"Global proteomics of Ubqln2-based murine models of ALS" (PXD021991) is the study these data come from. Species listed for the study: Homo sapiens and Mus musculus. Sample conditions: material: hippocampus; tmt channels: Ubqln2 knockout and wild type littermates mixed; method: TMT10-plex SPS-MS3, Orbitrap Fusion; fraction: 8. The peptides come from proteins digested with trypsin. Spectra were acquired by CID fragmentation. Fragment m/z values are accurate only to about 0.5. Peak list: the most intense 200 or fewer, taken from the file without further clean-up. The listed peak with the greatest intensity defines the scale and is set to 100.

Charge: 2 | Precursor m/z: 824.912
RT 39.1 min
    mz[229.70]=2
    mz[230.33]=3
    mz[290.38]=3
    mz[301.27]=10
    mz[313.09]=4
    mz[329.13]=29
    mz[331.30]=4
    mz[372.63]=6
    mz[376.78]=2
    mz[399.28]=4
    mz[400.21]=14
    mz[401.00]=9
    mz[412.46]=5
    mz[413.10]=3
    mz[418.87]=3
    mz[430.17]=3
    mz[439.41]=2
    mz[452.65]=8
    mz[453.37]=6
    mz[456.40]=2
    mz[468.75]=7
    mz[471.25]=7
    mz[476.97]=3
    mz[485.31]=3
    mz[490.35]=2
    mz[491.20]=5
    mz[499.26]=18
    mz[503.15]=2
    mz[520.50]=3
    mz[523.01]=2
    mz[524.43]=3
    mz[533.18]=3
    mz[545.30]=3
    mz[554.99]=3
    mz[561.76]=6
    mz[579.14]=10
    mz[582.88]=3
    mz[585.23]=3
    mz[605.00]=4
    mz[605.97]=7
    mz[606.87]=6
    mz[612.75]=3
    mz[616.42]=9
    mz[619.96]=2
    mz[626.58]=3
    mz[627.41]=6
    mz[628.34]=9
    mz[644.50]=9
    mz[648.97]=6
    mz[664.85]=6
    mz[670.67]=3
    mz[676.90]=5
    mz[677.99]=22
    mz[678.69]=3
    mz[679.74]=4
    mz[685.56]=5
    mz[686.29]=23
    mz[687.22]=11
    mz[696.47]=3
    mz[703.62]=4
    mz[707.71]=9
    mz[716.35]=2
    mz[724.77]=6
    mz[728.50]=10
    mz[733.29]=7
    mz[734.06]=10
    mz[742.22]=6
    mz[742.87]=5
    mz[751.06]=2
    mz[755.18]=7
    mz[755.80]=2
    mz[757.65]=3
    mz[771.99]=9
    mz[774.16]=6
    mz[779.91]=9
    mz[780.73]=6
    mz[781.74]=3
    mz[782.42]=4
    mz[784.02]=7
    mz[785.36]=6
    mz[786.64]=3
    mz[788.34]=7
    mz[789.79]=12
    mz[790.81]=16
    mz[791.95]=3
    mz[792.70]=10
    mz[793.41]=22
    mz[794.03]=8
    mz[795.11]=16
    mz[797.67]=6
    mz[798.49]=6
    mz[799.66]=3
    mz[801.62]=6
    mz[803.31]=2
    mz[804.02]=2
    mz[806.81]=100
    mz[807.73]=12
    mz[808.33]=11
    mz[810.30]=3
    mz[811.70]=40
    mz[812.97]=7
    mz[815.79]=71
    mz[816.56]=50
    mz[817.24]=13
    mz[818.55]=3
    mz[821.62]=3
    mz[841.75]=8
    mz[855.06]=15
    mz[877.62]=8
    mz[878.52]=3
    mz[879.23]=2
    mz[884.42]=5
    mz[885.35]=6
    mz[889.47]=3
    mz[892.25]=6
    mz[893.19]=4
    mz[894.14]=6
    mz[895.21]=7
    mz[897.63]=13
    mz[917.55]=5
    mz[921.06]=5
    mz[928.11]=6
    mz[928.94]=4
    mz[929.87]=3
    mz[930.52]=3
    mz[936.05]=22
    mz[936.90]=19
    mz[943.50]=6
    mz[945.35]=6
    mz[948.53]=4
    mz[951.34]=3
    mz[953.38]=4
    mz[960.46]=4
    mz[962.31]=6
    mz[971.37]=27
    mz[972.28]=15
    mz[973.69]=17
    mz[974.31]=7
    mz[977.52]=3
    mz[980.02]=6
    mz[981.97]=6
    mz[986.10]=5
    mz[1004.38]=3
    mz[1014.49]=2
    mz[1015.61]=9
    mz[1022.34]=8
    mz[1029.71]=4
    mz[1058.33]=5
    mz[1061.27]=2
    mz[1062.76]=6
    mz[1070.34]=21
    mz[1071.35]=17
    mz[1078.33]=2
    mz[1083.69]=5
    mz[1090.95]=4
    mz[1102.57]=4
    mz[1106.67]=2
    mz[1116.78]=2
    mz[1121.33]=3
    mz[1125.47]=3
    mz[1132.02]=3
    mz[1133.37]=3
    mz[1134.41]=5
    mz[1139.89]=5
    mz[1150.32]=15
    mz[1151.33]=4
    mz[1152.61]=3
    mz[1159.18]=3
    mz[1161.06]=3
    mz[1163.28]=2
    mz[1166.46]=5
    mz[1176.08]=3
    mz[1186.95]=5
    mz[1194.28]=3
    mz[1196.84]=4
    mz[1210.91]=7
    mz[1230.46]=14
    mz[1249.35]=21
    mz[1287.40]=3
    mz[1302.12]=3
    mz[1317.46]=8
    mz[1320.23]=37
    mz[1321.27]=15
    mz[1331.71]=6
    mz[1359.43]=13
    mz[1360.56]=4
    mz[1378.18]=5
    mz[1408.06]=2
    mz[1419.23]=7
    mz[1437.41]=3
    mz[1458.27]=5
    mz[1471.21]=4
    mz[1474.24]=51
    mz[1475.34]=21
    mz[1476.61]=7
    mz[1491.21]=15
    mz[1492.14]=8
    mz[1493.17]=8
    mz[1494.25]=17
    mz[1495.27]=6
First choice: (tmt)-VAVQQSEVC(cam)EDR (confidence 99%)
Backbone bonds with an ion: 10 of 11; Neutral mass: 1647.809 Da; Residues whose order the peaks leave open: S6-E7
Ion assignments:
815.79	precursor-H2O++
1474.24	b11+
1320.23	y11+
329.13	b1+
971.37	b7+
677.99	y5+
1070.34	b8+
1475.34	b11+ iso1
1249.35	y10+
499.26	b3+
1071.35	b8+ iso1
1150.32	y9+
972.28	b7+ iso1
1321.27	y11+ iso1
400.21	b2+
1230.46	b9+
1359.43	b10+
579.14	y4+
1022.34	y8+
471.25	a3+
894.14	y7+
1360.56	b10+ iso1
953.38	b7-H2O+
1151.33	y9+ iso1